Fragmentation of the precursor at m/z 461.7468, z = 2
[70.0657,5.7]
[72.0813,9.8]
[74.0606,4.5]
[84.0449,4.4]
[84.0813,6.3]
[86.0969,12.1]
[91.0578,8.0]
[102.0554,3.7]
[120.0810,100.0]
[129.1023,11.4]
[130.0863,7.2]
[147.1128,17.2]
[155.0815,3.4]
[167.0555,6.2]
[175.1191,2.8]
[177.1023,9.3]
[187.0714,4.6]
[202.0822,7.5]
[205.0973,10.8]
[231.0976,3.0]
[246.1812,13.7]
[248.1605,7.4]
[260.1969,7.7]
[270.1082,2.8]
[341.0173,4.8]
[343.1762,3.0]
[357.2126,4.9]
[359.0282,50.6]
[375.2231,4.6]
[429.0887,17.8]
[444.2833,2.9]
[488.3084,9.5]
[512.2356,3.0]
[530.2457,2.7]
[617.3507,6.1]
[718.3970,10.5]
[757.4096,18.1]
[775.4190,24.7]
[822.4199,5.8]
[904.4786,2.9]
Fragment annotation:
imm(V)	72.08
imm(T)	74.06
imm(E-H2O)	84.04
imm(K-NH3)	84.08
imm(L/I)	86.10
imm(E)	102.06
imm(F)	120.08
y(1)-H2O	129.10
y(1)-NH3	130.09
y(1)	147.11
a(2)	177.10
b(2)	205.10
internal TE	231.10
y(2)	246.18
y(3)-H2O	357.21
y(3)	375.22
y(4)	488.31
y(5)	617.35
y(6)	718.40
y(7)-H2O	757.41
y(7)	775.42
Candidate peptides: {"FGTEIEVK": "firm"}
Backbone bonds with an ion: 7 of 7
Source protein: Uncharacterized protein (NVIE_016740, A0A060HS03)
Protein's organism: Nitrososphaera viennensis
Measured neutral mass: 921.479 Da
Termini: one end was not made by the enzyme
Order taken from the database: none

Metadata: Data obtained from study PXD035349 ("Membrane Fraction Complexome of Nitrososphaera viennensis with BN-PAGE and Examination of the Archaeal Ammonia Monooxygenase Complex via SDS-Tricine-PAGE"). Species: Nitrososphaera viennensis EN76. The study characterises the membrane protein complexes of the ammonia-oxidizing archaeon Nitrososphaera viennensis to determine the subunit composition of the ammonia monooxygenase (AMO) complex. Membrane proteins from bioreactor-grown cells were separated by blue native PAGE, and gel bands were analysed by proteomics. The main AMO band was further resolved by SDS-Tricine-PAGE, and an AmoC band was digested with trypsin, chymotrypsin or GluC to distinguish AmoC homologs. Sample details: strain: EN76; material: membrane fraction; medium: freshwater medium with ammonium chloride and pyruvate; setting: continuous bioreactor culture; extract: n-dodecyl-beta-D-maltoside solubilised membrane proteins, gel bands. Proteolysis was carried out with trypsin. The instrument used was Q Exactive HF. Fragment peaks have been charge-reduced to 1+ wherever their charge could be determined.